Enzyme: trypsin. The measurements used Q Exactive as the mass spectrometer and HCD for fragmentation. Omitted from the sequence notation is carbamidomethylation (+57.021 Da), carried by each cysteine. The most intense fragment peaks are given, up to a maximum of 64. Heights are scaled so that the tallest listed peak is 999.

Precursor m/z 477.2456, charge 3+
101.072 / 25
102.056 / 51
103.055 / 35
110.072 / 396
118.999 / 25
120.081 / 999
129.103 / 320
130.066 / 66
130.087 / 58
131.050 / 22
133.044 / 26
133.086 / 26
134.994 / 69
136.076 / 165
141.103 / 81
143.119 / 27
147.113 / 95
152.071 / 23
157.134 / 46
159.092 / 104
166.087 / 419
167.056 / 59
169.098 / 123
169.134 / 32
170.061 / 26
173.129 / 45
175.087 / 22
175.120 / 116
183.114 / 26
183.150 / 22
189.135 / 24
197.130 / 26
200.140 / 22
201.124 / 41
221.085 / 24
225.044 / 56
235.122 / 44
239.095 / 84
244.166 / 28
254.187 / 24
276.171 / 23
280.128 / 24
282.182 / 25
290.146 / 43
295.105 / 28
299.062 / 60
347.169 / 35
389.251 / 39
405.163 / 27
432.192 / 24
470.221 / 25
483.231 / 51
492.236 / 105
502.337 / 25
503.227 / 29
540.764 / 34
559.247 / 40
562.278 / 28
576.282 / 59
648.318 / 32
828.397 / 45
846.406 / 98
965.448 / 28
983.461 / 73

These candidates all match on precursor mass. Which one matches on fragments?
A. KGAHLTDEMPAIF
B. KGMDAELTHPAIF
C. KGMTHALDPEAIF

B
The b and y ion matches total 5 for A, 8 for B and 3 for C.

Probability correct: 99%
Peaks accounted for: [(102.056, "immonium E"), (110.072, "immonium H"), (120.081, "immonium F"), (166.087, "y1"), (169.098, "b2-NH3"), (235.122, "HP internal"), (282.182, "PAI internal"), (432.192, "b4"), (483.231, "b9-H2O^2+"), (492.236, "b9^2+"), (503.227, "b5"), (540.764, "b10^2+"), (576.282, "b11^2+"), (828.397, "b8-H2O"), (846.406, "b8"), (965.448, "b9-H2O"), (983.461, "b9")]